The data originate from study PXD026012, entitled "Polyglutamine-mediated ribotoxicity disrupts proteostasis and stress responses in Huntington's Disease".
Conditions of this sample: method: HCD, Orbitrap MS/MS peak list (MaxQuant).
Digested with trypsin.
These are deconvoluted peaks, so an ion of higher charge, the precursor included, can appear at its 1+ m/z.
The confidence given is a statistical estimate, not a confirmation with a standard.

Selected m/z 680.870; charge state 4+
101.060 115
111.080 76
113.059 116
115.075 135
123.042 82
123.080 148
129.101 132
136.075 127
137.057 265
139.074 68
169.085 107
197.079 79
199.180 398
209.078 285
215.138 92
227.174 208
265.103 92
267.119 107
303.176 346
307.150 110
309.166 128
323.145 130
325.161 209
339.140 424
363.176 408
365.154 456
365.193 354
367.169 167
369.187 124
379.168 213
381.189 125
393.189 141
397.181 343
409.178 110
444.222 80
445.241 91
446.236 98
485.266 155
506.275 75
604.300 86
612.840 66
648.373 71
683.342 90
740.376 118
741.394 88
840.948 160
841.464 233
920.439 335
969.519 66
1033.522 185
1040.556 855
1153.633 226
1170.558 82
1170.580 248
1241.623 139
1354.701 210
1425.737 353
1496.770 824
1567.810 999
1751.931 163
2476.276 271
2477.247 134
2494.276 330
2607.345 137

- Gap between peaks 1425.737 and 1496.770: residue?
  They sit 71.033 apart, and that matches alanine (A) (residue mass 71.037).

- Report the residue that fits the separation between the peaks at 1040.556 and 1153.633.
  With a residue mass of 113.084, leucine or isoleucine (L/I) matches the gap of 113.077.

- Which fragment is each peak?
  y2 +QR 303.176, y5 +SVD 604.300, y9 920.439, y10 +I 1033.522, y11 +H 1170.580, y12 +A 1241.623, y13 +L 1354.701, y14 +A 1425.737, y15 +A 1496.770, y16 +A 1567.810, y17^2 +L 840.948, y18 +A 1751.931, y25 2494.276, y26 +I 2607.345, b2 +LI 227.174, b9 969.519, b10 +A 1040.556, b11 +L 1153.633, b12^2 +A 612.840, y15-17^2 740.376, y25-18 2476.276, y25-17 2477.247, a2 199.180

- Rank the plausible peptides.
  LIEEKGAVEALAAALAHISGATSVDQR 99%

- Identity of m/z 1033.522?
  For m/z 1033.522, the assignment is y10: the last 10 residues (ISGATSVDQR), charge 1+.

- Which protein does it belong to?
  Nucleolar RNA helicase 2 (DDX21, Q9NR30, Homo sapiens), residues 601 to 627; number of other genes with the same peptide: 1.

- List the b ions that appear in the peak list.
  b2, b9, b10, b11 and b12.

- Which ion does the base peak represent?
  m/z 1567.810 is due to y16, that is, the last 16 residues (AAALAHISGATSVDQR), charge 1+.